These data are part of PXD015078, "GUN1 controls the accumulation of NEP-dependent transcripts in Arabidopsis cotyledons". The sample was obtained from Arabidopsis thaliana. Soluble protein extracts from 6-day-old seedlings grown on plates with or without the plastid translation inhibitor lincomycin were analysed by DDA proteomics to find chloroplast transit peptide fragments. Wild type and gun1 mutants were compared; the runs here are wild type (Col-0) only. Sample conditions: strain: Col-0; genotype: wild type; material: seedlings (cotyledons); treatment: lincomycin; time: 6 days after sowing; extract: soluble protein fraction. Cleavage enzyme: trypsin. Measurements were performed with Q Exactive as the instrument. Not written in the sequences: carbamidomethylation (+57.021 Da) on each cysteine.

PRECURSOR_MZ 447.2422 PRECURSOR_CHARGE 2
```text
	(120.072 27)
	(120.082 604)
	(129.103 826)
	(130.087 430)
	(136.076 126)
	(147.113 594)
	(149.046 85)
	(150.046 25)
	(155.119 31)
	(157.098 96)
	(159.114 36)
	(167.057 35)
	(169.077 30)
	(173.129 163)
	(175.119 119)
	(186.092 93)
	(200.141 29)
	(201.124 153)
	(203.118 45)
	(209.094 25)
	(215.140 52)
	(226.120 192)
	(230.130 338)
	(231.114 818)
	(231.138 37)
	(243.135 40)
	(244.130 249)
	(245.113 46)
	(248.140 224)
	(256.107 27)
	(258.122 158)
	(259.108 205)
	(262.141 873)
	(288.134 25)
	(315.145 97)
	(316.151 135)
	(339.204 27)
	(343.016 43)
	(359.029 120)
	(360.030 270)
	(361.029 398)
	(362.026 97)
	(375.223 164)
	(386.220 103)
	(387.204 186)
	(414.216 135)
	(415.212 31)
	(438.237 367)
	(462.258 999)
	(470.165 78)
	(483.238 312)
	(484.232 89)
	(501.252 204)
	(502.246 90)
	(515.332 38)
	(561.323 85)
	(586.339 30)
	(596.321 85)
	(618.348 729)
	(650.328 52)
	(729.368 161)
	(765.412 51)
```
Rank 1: QFGVSIDK (firm, 99%)
Molecular formula: C40H64N10O13; Theoretical neutral mass: 892.4654 Da; Error: +4.9 ppm; Intensity explained: 64%; Cleavages seen: 7 of 7; Observed mass: 892.470 Da; Stretches of unproven order: none
Matched peaks:
120.082 → immonium F
129.103 → y1-18
130.087 → y1-17
147.113 → y1
157.098 → internal-GV
173.129 → internal-SI-28
201.124 → internal-SI
244.130 → y2-18
245.113 → y2-17
248.140 → a2
258.122 → b2-18
259.108 → b2-17
262.141 → y2
315.145 → b3-18
316.151 → internal-SID
375.223 → y3
414.216 → b4-18
438.237 → precursor-18^2
462.258 → y4
501.252 → b5-18
561.323 → y5
618.348 → y6
729.368 → b7-18
765.412 → y7